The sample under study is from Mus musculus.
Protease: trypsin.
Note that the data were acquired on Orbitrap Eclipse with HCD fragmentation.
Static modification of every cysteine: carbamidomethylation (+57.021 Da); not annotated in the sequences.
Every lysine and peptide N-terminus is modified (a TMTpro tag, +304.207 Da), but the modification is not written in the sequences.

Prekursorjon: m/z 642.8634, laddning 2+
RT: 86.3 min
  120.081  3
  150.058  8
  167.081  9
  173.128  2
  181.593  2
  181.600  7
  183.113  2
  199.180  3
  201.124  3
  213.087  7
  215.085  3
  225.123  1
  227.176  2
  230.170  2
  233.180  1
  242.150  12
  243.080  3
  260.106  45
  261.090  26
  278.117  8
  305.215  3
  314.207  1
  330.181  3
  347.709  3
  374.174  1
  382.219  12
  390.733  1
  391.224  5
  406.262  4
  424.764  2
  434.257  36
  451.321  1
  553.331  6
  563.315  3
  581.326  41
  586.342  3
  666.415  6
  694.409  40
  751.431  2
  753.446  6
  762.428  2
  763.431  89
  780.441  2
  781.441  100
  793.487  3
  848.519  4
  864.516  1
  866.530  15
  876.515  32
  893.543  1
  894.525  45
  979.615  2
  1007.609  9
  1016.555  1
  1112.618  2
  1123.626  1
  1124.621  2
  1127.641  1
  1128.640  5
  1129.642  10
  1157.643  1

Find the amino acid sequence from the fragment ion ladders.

For precursor m/z 642.8634 and charge 2+: neutral mass 1283.712 Da.

Reading the b ions from the N-terminus, with a proton (1.007) as the start:
b1 434.257: +433.250 = E with the terminal +304.21
b2 581.326: +147.069 = F
b3 694.409: +113.083 = L/I
b4 781.441: +87.032 = S
b5 894.525: +113.084 = L/I
b6 1007.609: +113.084 = L/I
Delta (MH+ - H2O - last b): 259.10 = possibly C(+57.02) + V, or M + Q

So far the sequence reads EFLSLL<gap 259.10>, with masses in place of the unread parts. Read L as L or I.

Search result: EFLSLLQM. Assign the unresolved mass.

Gap 259.10 -> QM (259.099)
Peptide mass: 1283.712 Da (calculated).

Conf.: 0.99
Labelled peaks: 120.081 [imm(F)]; 150.058 [y1]; 173.128 [internal LS-28]; 183.113 [internal LS-18]; 199.180 [internal LL-28]; 201.124 [internal LS]; 227.176 [internal LL]; 242.150 [internal LQ]; 260.106 [y2-18]; 261.090 [y2-17]; 278.117 [y2]; 305.215 [intact tag]; 314.207 [internal LSL]; 374.174 [y3-17]; 406.262 [a1]; 434.257 [b1]; 553.331 [a2]; 563.315 [b2-18]; 581.326 [b2]; 666.415 [a3]; 694.409 [b3]; 753.446 [a4]; 763.431 [b4-18]; 781.441 [b4]; 866.530 [a5]; 876.515 [b5-18]; 894.525 [b5]; 979.615 [a6]; 1007.609 [b6]